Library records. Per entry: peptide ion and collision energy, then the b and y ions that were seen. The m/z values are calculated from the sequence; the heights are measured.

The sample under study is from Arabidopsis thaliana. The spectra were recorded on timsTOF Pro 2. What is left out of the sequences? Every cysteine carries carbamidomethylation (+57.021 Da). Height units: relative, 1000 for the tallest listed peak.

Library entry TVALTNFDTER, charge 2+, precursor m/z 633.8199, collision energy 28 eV
-----
[882.395 1000] [y7+]
[272.160 852] [b3+]
[963.478 789] [b9+]
[1066.516 594] [y9+]
[995.479 523] [y8+]
[781.348 422] [y6+]
[486.292 383] [b5+]
-----

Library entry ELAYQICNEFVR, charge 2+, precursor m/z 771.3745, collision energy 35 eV
-----
[314.171 1000] [b3+]
[243.134 922] [b2+]
[824.372 734] [y6+]
[664.341 688] [y5+]
[937.456 547] [y7+]
[1299.615 367] [y10+]
[421.256 141] [y3+]
[1065.515 78] [y8+]
[605.293 70] [b5+]
-----

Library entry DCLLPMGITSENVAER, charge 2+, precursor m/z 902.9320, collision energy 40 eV
-----
[900.432 1000] [b8+]
[276.065 750] [b2+]
[502.233 744] [b4+]
[389.149 711] [b3+]
[1018.516 667] [y9+]
[1303.631 551] [y12+]
[804.385 494] [y7+]
[905.432 487] [y8+]
[717.353 442] [y6+]
[1529.799 385] [y14+]
[1001.479 365] [b9+]
[1416.715 359] [y13+]
[1206.578 244] [y11+]
[1075.538 154] [y10+]
-----

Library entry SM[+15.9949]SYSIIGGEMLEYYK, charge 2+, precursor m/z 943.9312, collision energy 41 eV
-----
[235.075 1000] [b2+]
[572.202 983] [b5+]
[473.239 843] [y3+]
[485.170 744] [b4+]
[1202.576 703] [y10+]
[798.370 653] [b7+]
[846.407 628] [y6+]
[602.282 604] [y4+]
[975.449 587] [y7+]
[1089.492 579] [y9+]
[1032.471 182] [y8+]
-----

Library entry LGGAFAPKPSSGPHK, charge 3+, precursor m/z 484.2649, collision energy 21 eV
-----
[355.185 1000] [y7++]
[669.352 851] [y14++]
[503.277 820] [y10++]
[576.812 814] [y11++]
[420.242 686] [b9++]
[525.278 608] [y5+]
[709.363 552] [y7+]
[640.841 443] [y13++]
[837.458 402] [y8+]
[517.277 397] [b6+]
[934.510 335] [y9+]
-----

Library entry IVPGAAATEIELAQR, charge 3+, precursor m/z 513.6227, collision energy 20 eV
-----
[365.216 1000] [y6++]
[663.854 721] [y13++]
[487.299 655] [y4+]
[1030.553 643] [y9+]
[438.271 636] [b5+]
[729.425 588] [y6+]
[1101.590 345] [y10+]
[858.468 321] [y7+]
[616.341 267] [y5+]
[374.215 164] [y3+]
-----

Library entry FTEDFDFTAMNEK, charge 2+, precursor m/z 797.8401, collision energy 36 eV
-----
[521.239 1000] [y4+]
[840.392 974] [y7+]
[693.324 825] [y6+]
[592.276 760] [y5+]
[493.193 688] [b4+]
[902.357 617] [b7+]
[1003.404 584] [b8+]
[390.198 532] [y3+]
[1217.514 448] [y10+]
[1074.442 396] [b9+]
[640.261 364] [b5+]
[955.419 318] [y8+]
[1102.487 318] [y9+]
[276.155 247] [y2+]
[1346.557 221] [y11+]
-----